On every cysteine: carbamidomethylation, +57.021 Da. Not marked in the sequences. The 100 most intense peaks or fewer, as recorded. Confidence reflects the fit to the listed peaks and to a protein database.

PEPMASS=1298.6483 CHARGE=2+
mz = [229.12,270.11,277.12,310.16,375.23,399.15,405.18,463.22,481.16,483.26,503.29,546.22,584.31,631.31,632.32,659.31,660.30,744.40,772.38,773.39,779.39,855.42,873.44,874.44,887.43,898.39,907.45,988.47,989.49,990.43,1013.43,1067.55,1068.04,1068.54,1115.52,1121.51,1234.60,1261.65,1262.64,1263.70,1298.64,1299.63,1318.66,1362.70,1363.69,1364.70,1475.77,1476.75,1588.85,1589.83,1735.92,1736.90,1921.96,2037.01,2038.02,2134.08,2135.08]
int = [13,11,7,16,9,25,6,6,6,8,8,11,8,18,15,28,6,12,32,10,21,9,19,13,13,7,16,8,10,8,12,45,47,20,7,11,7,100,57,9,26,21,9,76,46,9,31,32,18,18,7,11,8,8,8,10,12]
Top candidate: IDFSPN[+0.9840]GEFLITPSGIQFEQVEK
Confidence: 95%
Not ruled out: -
Modified residues: deamidation on N6 | Molecular formula: C119H178N26O39 | Mass error: +2.9 ppm | Precursor neutral mass: 2595.282 Da
Marked peaks: 1261.65 (y11); 1362.70 (y12); 1262.64 (y11 13C); 1363.69 (y12 13C); 1067.55 (y19++); 1475.77 (y13); 659.31 (internal-PN[+0.9840]GEFL); 1298.64 (prec++); 399.15 (internal-PN[+0.9840]GE); 779.39 (y6); 1588.85 (y14); 907.45 (y7); 632.32 (y5); 229.12 (b2); 2135.08 (y19 13C); 270.11 (internal-PN[+0.9840]G); 546.22 (internal-PN[+0.9840]GEF); 1121.51 (b10); 2134.08 (y19); 375.23 (y3); 1364.70 (y12 13C2); 2037.01 (y18); 1921.96 (y17); 2038.02 (y18 13C); 503.29 (y4); 990.43 (b9-H2O); 1735.92 (y15); 1234.60 (b11); 660.30 (internal-PN[+0.9840]GEFL 13C); 463.22 (b4); 405.18 (internal-QFE)

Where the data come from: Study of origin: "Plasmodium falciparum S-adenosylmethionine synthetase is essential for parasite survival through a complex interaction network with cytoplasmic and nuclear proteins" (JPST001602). The sample: organism: Plasmodium falciparum; strain: NF54; extract: streptavidin pull-down of biotinylated proteins; method: nanoLC-MS/MS Orbitrap Exploris 480 DDA positive mode. Protease for the digest: trypsin. Fragmentation mode: HCD.